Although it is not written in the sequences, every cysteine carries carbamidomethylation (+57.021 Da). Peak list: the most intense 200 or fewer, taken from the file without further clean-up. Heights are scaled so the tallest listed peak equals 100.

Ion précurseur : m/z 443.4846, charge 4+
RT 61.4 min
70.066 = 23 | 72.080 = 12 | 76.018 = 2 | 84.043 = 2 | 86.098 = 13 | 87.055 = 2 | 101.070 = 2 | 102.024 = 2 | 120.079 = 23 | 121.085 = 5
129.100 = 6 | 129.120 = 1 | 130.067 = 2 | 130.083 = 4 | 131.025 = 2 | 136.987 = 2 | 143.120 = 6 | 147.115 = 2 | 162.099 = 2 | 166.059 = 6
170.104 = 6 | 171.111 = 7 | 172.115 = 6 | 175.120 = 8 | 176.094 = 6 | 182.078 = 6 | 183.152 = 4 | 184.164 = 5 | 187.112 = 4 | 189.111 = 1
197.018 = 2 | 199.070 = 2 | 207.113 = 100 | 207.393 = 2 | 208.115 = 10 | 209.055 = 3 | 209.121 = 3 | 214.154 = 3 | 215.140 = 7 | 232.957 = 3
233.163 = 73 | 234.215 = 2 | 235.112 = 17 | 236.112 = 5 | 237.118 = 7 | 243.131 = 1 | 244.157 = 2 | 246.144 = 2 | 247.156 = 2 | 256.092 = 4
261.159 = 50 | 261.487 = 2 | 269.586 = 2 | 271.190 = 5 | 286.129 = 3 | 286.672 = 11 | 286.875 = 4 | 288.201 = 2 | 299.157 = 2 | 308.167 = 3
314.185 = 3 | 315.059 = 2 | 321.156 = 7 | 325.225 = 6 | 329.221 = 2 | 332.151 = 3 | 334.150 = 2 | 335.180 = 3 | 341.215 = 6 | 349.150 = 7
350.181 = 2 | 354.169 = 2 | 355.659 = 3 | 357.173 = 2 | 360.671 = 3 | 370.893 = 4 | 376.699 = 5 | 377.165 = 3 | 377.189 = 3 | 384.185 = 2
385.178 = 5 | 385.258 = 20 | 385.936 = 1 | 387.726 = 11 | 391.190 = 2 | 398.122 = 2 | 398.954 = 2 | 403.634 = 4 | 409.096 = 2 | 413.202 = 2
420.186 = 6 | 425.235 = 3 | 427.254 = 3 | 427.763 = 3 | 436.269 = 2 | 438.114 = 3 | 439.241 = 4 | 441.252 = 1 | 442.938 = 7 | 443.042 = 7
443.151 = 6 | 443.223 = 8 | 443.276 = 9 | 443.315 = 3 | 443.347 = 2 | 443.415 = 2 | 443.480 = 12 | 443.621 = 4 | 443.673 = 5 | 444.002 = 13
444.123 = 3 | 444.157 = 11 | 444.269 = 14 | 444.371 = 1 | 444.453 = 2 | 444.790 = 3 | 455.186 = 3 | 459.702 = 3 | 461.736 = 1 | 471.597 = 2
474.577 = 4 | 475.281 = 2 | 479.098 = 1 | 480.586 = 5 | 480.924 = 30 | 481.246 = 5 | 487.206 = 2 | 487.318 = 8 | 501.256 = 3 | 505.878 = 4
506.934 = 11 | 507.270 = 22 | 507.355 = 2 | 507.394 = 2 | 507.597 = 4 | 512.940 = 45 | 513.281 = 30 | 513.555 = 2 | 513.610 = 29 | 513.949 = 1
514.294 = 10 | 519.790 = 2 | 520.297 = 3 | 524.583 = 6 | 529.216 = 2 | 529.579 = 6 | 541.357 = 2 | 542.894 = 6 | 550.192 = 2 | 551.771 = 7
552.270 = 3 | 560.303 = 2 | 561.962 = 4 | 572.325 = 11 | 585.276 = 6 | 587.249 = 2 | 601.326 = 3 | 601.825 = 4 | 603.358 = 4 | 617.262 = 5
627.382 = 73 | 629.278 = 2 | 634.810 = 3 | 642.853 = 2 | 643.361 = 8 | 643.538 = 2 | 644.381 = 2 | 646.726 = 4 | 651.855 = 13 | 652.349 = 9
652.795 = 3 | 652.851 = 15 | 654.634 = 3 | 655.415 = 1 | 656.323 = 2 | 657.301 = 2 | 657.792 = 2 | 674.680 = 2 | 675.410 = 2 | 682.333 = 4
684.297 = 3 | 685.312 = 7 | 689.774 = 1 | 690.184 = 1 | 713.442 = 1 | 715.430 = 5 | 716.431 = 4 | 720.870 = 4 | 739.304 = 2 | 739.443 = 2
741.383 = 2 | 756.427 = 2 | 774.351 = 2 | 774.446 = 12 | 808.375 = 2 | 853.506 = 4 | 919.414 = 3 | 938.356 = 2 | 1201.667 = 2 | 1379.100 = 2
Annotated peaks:
- 175.120: y1
- 288.201: y2
- 572.325: y4
- 286.672: y4^2
- 643.361: y5
- 853.506: y7
- 427.254: y7^2
- 519.790: y9^2
- 1201.667: y10
- 601.326: y10^2
- 651.855: y11^2
- 480.586: y12^3
- 512.940: y13^3
- 561.962: y14^3
- 235.112: b2
- 459.702: b8^2
- 642.853: y11-H2O^2
- 207.113: a2
- 443.480: prec^4
- 349.150: internal-YGQ
- 70.066: immonium P
- 84.043: immonium Q-NH3
- 86.098: immonium L/I
- 101.070: immonium Q
- 120.079: immonium F
- 208.115: a2 isotope
- 209.121: a2 2nd isotope
- 601.825: y10^2 isotope
Ranking:
* SFPHTYGQPLAHFLR 99%
PTMs: none; Molecular formula: C84H119N23O20; Calculated monoisotopic mass: 1769.9002 Da; Precursor error: +5.1 ppm; Matched intensity: 26%; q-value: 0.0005; Protein match: Pyrophosphate--fructose 6-phosphate 1-phosphotransferase subunit alpha (PFP-ALPHA, W9QWQ4); Protein positions: 56-70; Precursor neutral mass: 1769.909 Da

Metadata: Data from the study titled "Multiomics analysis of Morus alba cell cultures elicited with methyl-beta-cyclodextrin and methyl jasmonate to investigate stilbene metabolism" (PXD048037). Organism: Morus alba. The sample: material: suspension culture cells; extract: total protein, phenol extraction, tryptic digest; treatment: control (unelicited); time: 24 h. The enzyme used for digestion was trypsin. Fragmentation: CID; instrument: 6550 iFunnel Q-TOF LC/MS.